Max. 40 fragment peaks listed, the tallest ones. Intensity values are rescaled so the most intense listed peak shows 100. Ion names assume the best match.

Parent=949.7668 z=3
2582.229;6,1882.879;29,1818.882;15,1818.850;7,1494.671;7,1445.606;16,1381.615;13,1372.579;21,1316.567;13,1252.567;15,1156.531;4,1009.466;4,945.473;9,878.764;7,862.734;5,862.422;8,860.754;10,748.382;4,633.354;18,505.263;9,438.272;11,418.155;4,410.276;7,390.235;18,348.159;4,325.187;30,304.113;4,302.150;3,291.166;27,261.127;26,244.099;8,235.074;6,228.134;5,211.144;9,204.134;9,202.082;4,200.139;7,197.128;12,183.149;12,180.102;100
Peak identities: internal PLN 325.187 | y16 1882.879 | y3 291.166 | b2 261.127 | y4 390.235 | y6 633.354 | y12 1445.606 | y11-CH4SO 1252.567 | y11 1316.567 | b2-CH4SO 197.128 | internal LPLN 438.272 | y2 204.134 | y5 505.263 | y8 862.422 | y10 1156.531 | b3 348.159 | y7 748.382 | y9 1009.466 | internal STD 304.113 | internal NSTD 418.155
Hits:
  LM[+15.9949]SSNSTDLPLNIEC[+57.0215]FM[+15.9949]NDKDVSGK - 0.99
Mods: oxidation on M2, carbamidomethylation on C15 and oxidation on M17
Precursor error: +0.5 ppm
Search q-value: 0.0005
Species: Homo sapiens
Precursor neutral mass: 2846.279 Da

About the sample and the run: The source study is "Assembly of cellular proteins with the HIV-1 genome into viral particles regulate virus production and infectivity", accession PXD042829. Sample species: Homo sapiens. The sample: strain: SupT1; material: Flag immunoprecipitate from cell lysate. Digestion was done with trypsin. Measured on Q Exactive. The software merged each recognised isotope cluster into one peak at charge 1.